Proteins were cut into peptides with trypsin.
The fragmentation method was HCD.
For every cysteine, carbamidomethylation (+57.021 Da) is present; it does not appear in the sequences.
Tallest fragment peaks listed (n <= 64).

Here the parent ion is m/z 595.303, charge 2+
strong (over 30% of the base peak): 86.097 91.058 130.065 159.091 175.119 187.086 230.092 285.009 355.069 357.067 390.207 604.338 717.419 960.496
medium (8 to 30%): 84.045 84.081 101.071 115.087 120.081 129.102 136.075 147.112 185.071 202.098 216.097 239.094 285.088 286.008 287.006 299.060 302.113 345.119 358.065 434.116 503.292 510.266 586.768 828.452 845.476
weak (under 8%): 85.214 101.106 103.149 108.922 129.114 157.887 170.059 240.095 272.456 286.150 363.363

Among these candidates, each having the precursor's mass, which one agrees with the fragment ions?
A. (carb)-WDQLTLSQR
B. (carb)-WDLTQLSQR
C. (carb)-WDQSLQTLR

The peptide is (carb)-WDQLTLSQR (A).

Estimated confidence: 0.99
Ions assigned:
175.119  y(1)
390.207  y(3)
503.292  y(4)
604.338  y(5)
717.419  y(6)
845.476  y(7)
960.496  y(8)
230.092  b(1)
345.119  b(2)
286.150  y(2)-NH3
828.452  y(7)-NH3
202.098  a(1)
216.097  SQ internal
84.045  immonium Q-NH3
86.097  immonium L/I
101.071  immonium Q
129.114  immonium R
159.091  immonium W